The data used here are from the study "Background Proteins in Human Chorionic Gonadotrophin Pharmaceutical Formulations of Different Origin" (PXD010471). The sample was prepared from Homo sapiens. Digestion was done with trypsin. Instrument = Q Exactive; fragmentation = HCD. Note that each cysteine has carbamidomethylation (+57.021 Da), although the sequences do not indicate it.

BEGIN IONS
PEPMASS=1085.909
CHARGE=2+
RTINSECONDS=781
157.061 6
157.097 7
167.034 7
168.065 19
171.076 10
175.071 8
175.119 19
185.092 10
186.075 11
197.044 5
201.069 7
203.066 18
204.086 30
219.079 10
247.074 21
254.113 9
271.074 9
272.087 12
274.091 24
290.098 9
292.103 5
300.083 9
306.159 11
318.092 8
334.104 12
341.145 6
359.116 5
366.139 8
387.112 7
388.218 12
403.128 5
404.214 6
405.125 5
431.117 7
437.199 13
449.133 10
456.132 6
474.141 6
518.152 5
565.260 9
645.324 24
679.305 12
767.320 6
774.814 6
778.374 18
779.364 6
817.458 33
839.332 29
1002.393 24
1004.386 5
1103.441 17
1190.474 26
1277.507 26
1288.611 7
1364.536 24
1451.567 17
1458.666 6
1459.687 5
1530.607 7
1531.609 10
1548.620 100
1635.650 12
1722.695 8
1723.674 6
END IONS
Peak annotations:
157.061,internal SS-H2O
157.097,internal SP-CO
175.071,internal SS
175.119,y1
185.092,internal SP
203.066,internal DS
219.079,a2
247.074,b2
272.087,internal SDS-H2O
290.098,internal SDS
300.083,internal DSD-H2O
306.159,y2
318.092,internal DSD
334.104,b3
405.125,internal DSDS
437.199,y3
449.133,b4
518.152,b5-H2O
565.260,y4
679.305,y5
774.814,y13++
839.332,y6
1002.393,y7
1103.441,y8
1190.474,y9
1277.507,y10
1364.536,y11
1451.567,y12
1530.607,y13-H2O
1531.609,y13-H2O 13C
1548.620,y13
1635.650,y14
1722.695,y15
Potential peptides:
* MDSDSSPSSSSTYCNQMMR (99%)
Elemental formula: C82H131N25O36S4; Monoisotopic mass: 2169.8071 Da; Bond coverage: 17 of 18; Cleavage: one end was not made by the enzyme; Order not shown by the fragments: M1-D2